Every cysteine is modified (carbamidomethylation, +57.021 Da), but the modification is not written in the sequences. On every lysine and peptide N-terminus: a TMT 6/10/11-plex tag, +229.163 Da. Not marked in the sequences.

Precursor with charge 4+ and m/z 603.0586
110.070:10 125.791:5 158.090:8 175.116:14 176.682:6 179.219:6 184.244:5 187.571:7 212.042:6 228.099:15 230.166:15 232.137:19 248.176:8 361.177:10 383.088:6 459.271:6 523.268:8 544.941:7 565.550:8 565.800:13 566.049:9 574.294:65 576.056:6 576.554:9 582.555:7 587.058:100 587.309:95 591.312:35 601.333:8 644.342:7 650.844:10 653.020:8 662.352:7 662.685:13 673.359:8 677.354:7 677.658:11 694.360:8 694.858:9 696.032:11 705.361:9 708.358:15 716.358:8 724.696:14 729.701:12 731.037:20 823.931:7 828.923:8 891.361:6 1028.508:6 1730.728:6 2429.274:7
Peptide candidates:
1) GTADVTRDLQEM(ox)KEEGR | high
Monoisotopic mass: 2408.2371 Da
Precursor error: -13.2 ppm
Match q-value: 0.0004
Source protein: Solute carrier family 2, facilitated glucose transporter member 1 (Slc2a1, P17809)
Protein positions: 233-249
Precursor neutral mass: 2408.205 Da
Assigned peaks: 158.090 y_1-NH3, 175.116 y_1, 230.166 cleaved tag, 232.137 y_2, 361.177 y_3, 459.271 b_3, 523.268 b_8(2+), 574.294 b_4, 587.058 prec-CH4SO(4+), 587.309 prec-CH4SO(4+) 13C, 673.359 b_5, 708.358 b_11(2+), 1028.508 b_8-NH3

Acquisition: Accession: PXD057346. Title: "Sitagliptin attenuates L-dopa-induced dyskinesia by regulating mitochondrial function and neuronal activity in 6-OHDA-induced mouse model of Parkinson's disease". Species: Mus musculus. Experimental condition: run type: fraction series; material: striatum; mixed conditions: vehicle + L-dopa and sitagliptin + L-dopa; fraction: fraction 11. Proteins were proteolysed with trypsin. Mass spectrometer Orbitrap Exploris 240, fragmentation HCD.